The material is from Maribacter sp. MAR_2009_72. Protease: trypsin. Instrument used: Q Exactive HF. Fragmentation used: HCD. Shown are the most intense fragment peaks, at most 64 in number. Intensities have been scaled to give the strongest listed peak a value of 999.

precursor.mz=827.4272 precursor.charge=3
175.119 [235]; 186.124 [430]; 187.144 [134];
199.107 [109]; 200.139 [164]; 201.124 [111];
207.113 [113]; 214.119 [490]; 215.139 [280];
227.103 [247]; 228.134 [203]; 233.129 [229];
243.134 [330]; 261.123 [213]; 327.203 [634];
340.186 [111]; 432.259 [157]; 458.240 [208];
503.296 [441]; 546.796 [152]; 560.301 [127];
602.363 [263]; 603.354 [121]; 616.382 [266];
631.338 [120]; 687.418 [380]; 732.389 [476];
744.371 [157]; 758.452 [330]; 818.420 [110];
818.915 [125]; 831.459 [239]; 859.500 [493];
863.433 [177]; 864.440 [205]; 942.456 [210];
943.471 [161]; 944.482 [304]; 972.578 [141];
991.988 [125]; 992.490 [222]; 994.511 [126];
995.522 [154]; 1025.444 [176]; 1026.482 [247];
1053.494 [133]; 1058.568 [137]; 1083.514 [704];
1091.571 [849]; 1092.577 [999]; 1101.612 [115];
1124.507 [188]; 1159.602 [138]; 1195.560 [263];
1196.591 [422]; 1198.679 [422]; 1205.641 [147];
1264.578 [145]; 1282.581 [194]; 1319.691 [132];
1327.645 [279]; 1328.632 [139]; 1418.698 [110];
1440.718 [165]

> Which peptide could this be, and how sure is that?
ADGNPNTHAFVASPEITAAIAISGR (0.90)

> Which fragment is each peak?
175.119 y1, 432.259 y4, 503.296 y5, 616.382 y6, 687.418 y7, 758.452 y8, 859.500 y9, 972.578 y10, 1101.612 y11, 1198.679 y12, 1025.444 b10, 1124.507 b11, 1195.560 b12, 1282.581 b13, 1196.591 y24-NH3^2+, 1264.578 b13-H2O, 327.203 int AAIA, 340.186 int PEI